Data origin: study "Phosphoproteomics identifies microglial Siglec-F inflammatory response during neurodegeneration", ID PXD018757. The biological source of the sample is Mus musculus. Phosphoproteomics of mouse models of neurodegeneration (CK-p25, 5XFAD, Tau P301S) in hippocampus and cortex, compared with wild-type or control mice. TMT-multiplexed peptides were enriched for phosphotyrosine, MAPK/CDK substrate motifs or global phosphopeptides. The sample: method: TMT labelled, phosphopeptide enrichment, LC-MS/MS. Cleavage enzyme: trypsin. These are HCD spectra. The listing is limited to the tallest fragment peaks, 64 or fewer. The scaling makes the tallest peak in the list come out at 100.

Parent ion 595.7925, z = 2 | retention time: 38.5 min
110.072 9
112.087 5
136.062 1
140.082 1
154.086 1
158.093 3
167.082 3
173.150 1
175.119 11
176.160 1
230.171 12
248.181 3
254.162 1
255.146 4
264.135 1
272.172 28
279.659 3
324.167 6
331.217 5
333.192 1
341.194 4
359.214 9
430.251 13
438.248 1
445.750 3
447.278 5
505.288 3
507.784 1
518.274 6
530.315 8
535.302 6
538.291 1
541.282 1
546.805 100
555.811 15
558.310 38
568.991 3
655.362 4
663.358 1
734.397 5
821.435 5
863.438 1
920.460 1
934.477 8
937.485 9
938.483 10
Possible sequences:
1) [TMT6plex]-EAQPPS[Phospho]PR	0.99
Calculated mass: 1189.5695 Da | Intensity explained: 71% | Bonds covered: 6 of 7 | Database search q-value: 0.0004 | Stretches of unproven order: P5-S6
Explained peaks:
  175.119 y(1)
  272.172 y(2)
  359.214 b(1)
  430.251 b(2)
  558.310 b(3)
  655.362 b(4)
  158.093 y(1)-NH3
  254.162 y(2)-H2O
  255.146 y(2)-NH3
  341.194 y(3)-H3PO4
  438.248 y(4)-H3PO4
  535.302 y(5)-H3PO4
  663.358 y(6)-H3PO4
  541.282 b(3)-NH3
  821.435 b(6)-H3PO4
  331.217 a(1)
  530.315 a(3)
  546.805 precursor-H3PO4^2+
  112.087 imm R-NH3
  230.171 intact tag